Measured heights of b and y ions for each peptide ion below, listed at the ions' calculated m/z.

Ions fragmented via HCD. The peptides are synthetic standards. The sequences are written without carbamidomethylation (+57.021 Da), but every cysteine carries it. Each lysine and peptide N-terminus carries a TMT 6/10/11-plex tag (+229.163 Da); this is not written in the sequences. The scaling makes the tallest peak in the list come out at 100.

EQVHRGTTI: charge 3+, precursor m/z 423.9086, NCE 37
487.271,100(b2) 359.213,61(b1) 132.102,39(y1) 586.340,36(b3) 684.379,29(y6) 547.320,25(y5)
519.288,21(b7²⁺) 440.254,20(b5²⁺) 233.150,13(y2) 723.399,8(b4) 569.812,7(b8²⁺) 362.203,6(b4²⁺)
468.764,6(b6²⁺)

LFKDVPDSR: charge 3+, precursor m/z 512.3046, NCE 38
262.151,100(y2) 481.807,46(b4²⁺) 637.381,27(b7²⁺) 531.342,10(b5²⁺) 175.119,9(y1) 573.299,9(y5)
343.254,5(b1) 474.231,3(y4) 424.294,2(b3²⁺) 490.323,2(b2) 596.830,2(y8²⁺) 680.897,1(b8²⁺)

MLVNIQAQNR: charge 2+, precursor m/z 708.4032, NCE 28
361.211,100(b1) 474.295,73(b2) 1055.596,64(y9) 687.406,61(b4) 573.363,56(b3) 843.443,52(y7)
942.512,49(y8) 175.119,47(y1) 800.490,41(b5) 928.549,35(b6) 616.316,29(y5) 488.258,24(y4)
1241.687,17(b9) 999.586,15(b7) 1127.644,13(b8) 289.162,12(y2) 729.400,11(y6) 417.220,10(y3)

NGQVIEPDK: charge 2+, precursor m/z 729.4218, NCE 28
376.276,100(y1) 588.355,80(y3) 870.488,59(b6) 1082.568,43(b8) 741.446,35(b5) 628.362,34(b4)
717.398,28(y4) 529.293,26(b3) 830.482,25(y5) 344.213,19(b1) 929.551,13(y6) 401.235,7(b2)
491.303,2(y2) 967.541,2(b7) 1057.609,2(y7)

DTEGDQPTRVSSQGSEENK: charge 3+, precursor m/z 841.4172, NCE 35
747.336,100(b5) 888.458,81(y14²⁺) 875.394,30(b6) 345.197,22(b1) 490.319,16(y2) 575.287,16(b3)
892.457,16(y6) 376.276,14(y1) 1089.527,14(y18²⁺) 619.361,11(y3) 824.429,11(y13²⁺) 1194.580,11(y9)
615.302,8(b9²⁺) 974.482,8(y16²⁺) 1016.966,8(b17²⁺) 1107.548,8(y8) 446.245,5(b2) 632.309,5(b4)
815.897,5(b13²⁺) 952.445,5(b16²⁺) 1039.003,5(y17²⁺) 1073.988,5(b18²⁺) 1293.648,5(y10) 887.924,3(b15²⁺)
1073.495,3(b8)

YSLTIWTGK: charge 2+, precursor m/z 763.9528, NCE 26
720.424,100(y4) 807.481,67(b5) 376.276,33(y1) 433.297,33(y2) 694.397,33(b4) 934.556,33(y6)

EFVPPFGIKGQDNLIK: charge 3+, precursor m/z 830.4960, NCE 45
359.213,100(b1) 506.281,98(b2) 605.350,36(b3) 376.276,32(y1) 489.360,14(y2) 716.487,12(y4)
1016.594,8(y7) 602.444,5(y3) 772.482,5(y10²⁺) 831.514,4(y5) 702.402,3(b4) 894.543,3(y12²⁺)
687.429,2(y8²⁺) 943.069,2(y13²⁺) 959.572,1(y6) 1003.545,1(b7) 1373.852,1(y8)

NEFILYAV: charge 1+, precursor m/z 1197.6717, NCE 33
620.324,100(b3) 733.408,96(b4) 846.492,83(b5) 473.256,50(b2) 1009.556,34(b6) 344.213,15(b1)
1080.593,13(b7)

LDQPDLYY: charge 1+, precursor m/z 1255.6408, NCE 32
458.281,100(b2) 798.419,91(b5) 586.340,58(b3) 911.504,29(b6) 1074.567,19(b7) 343.254,13(b1)
683.393,4(b4) 670.308,3(y5) 345.145,1(y2)

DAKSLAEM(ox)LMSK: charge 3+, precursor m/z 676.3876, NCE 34
587.348,100(b7²⁺) 463.308,80(y2) 594.348,80(y3) 487.308,60(b5²⁺) 522.826,60(b6²⁺) 660.865,60(b8²⁺)
376.276,40(y1) 707.432,40(y4) 717.407,40(b9²⁺) 345.197,20(b1) 430.766,20(b4²⁺)